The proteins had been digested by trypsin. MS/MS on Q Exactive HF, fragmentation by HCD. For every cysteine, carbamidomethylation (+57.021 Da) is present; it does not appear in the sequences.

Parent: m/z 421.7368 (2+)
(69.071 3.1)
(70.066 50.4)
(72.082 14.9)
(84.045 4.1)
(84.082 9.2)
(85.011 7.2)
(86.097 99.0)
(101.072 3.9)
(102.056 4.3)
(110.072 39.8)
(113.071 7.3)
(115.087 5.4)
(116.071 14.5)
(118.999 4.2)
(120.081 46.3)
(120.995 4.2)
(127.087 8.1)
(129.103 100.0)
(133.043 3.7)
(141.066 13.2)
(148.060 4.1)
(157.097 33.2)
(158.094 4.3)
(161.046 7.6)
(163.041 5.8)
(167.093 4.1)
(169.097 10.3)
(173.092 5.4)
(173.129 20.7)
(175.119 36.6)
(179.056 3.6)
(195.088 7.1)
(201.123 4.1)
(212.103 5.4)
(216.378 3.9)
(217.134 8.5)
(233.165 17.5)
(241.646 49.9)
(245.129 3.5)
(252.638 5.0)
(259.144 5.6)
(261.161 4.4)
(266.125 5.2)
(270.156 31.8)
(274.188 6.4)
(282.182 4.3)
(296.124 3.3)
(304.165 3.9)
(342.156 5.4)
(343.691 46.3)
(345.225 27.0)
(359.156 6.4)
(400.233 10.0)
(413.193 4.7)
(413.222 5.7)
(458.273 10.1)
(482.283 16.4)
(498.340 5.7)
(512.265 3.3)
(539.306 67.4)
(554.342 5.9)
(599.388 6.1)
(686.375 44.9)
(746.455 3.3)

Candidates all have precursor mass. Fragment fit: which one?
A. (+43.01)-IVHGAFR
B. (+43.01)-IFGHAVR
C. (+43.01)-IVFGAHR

Option B, (+43.01)-IFGHAVR.

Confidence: very likely, 85%
Labelled peaks: 129.103 a1, 86.097 imm(L/I), 539.306 y5, 241.646 y4²⁺, 120.081 imm(F), 343.691 y6²⁺, 686.375 y6, 110.072 imm(H), 175.119 y1, 157.097 b1, 270.156 y5²⁺, 345.225 y3, 482.283 y4, 72.082 imm(V), 195.088 int GH, 274.188 y2, 413.222 prec-NH3²⁺, 342.156 int FGH, 266.125 int GHA, 413.193 int FGHA, 158.094 y1-NH3, 167.093 int GH-CO, 304.165 b2